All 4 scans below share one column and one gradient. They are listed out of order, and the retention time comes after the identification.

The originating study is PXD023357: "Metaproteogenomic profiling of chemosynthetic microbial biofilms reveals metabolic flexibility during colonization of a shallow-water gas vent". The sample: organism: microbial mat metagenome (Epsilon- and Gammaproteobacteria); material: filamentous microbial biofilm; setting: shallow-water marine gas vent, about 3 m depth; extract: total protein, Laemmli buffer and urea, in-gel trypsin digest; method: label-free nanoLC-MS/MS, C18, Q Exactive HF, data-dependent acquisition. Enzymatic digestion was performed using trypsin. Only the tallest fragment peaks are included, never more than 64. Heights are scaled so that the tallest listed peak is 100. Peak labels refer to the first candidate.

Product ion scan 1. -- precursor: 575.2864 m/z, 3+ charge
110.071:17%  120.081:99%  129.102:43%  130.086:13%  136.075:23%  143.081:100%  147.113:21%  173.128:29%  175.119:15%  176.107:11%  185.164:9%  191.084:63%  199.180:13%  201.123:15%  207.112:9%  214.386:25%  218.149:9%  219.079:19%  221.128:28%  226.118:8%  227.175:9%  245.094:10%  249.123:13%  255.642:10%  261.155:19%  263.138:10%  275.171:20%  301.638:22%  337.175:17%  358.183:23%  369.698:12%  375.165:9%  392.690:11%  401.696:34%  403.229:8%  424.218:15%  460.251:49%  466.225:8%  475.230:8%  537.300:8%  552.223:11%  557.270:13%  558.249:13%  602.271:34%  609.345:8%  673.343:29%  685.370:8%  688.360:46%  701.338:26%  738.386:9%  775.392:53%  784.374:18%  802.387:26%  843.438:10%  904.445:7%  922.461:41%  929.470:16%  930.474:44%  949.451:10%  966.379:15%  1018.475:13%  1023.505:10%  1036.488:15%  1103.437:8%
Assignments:
- y1, 147.11
- y2, 218.15
- y3, 275.17
- y4, 403.23
- y5, 460.25
- y7, 688.36
- y8, 775.39
- y9, 922.46
- y10, 1023.51
- b3, 358.18
- b5, 602.27
- b5²⁺, 301.64
- b6, 701.34
- b7, 802.39
- b7²⁺, 401.70
- b8, 949.45
- b8²⁺, 475.23
- b9, 1036.49
- y1-H2O, 129.10
- y1-NH3, 130.09
- y2-NH3, 201.12
- y6-NH3, 558.25
- y9-H2O, 904.45
- b7-CH4SO, 738.39
- b7-H2O, 784.37
- b7-H2O²⁺, 392.69
- b8-H2O²⁺, 466.23
- b9-H2O, 1018.48
- a6, 673.34
- internal TF-CO, 221.13
- internal PM(ox), 245.09
- internal TF, 249.12
- immonium F, 120.08
Best match: SNRPM(ox)VTFSLN(deam)GQGAK
Estimated confidence: 95%
Other possibilities: none
Eluted at 83.1 min

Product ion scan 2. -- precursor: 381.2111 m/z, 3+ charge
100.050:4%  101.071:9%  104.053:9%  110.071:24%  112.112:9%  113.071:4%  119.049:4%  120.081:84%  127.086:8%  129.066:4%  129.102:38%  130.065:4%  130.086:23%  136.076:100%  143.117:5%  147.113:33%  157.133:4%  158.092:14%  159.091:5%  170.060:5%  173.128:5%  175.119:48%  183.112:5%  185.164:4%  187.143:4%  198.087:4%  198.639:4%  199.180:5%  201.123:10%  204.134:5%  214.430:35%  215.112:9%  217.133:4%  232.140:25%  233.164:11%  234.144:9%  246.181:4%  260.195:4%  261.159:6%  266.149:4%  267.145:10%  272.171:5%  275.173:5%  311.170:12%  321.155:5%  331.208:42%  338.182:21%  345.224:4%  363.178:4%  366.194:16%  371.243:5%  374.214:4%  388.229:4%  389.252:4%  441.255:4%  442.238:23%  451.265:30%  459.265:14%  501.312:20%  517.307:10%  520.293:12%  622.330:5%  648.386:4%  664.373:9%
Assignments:
- y1, 175.12
- y2, 232.14
- y3, 331.21
- y4, 459.27
- y5, 622.33
- b3, 389.25
- b4, 520.29
- y1-NH3, 158.09
- y2-NH3, 215.11
- y4-H2O, 441.26
- y4-NH3, 442.24
- b3-H2O, 371.24
- internal LF-CO, 233.16
- internal LF, 261.16
- immonium Q, 101.07
- immonium M, 104.05
- immonium F, 120.08
- immonium Y, 136.08
Best match: KLFMYQVGR
Estimated confidence: 99%
Other possibilities: none
Eluted at 86.8 min

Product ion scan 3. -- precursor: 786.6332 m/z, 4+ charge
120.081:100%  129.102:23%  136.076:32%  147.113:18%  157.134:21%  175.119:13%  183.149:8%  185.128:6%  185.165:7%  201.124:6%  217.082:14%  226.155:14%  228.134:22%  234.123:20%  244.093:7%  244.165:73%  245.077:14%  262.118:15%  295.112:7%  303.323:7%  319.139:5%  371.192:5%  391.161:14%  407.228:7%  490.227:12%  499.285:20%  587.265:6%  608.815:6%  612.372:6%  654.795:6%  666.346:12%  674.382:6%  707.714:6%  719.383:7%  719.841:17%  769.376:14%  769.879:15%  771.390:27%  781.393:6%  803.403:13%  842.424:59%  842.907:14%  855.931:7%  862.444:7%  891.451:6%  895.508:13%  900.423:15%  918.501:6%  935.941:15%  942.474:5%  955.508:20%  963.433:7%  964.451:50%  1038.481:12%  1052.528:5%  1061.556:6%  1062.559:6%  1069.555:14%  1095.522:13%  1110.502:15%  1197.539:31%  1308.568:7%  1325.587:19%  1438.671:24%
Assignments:
- y1, 147.11
- y2, 244.17
- y3, 407.23
- y6, 666.35
- y7, 803.40
- y8, 963.43
- y9, 1110.50
- y10, 1197.54
- y11, 1325.59
- y12, 1438.67
- y12²⁺, 719.84
- y13²⁺, 769.38
- y14²⁺, 842.91
- y15²⁺, 900.42
- y16²⁺, 935.94
- y17²⁺, 964.45
- b2, 245.08
- b5, 587.27
- b7, 771.39
- b8, 842.42
- b9, 955.51
- b10, 1069.56
- b11²⁺, 608.82
- y1-H2O, 129.10
- y2-H2O, 226.16
- y11-NH3, 1308.57
- b10-NH3, 1052.53
- a2, 217.08
- internal LA-CO, 157.13
- internal LA, 185.13
- internal LN, 228.13
- internal NF-CO, 234.12
- internal GAD, 244.09
- internal NF, 262.12
- internal NFG, 319.14
- internal DLAA, 371.19
- internal FGAD, 391.16
- immonium F, 120.08
- immonium Y, 136.08
- y13²⁺ iso1, 769.88
Best match: DEVKDLAALNFGADFVLQSFC(cam)HTSAYPK
Estimated confidence: 99%
Other possibilities: none
Eluted at 158.8 min

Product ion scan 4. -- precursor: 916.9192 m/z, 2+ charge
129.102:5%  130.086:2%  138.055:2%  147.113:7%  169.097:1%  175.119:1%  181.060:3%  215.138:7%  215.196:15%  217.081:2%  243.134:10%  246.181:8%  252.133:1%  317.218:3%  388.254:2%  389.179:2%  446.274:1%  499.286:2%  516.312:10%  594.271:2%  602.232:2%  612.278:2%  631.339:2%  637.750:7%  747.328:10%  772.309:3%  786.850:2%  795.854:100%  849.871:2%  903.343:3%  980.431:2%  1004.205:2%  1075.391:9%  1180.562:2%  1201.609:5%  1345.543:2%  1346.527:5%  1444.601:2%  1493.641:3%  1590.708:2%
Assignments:
- y1, 147.11
- y2, 246.18
- y3, 317.22
- y4, 388.25
- y5, 516.31
- y6, 631.34
- y14, 1493.64
- y14²⁺, 747.33
- y15, 1590.71
- y15²⁺, 795.85
- b2, 243.13
- y1-H2O, 129.10
- y1-NH3, 130.09
- y5-NH3, 499.29
- y15-H2O²⁺, 786.85
- a2, 215.14
- internal PPG, 252.13
- internal PPGC(cam)SL, 612.28
Best match: IEPPGC(cam)SLC(cam)MGN(deam)QAAVK
Estimated confidence: 98%
Other possibilities: none
Eluted at 93.3 min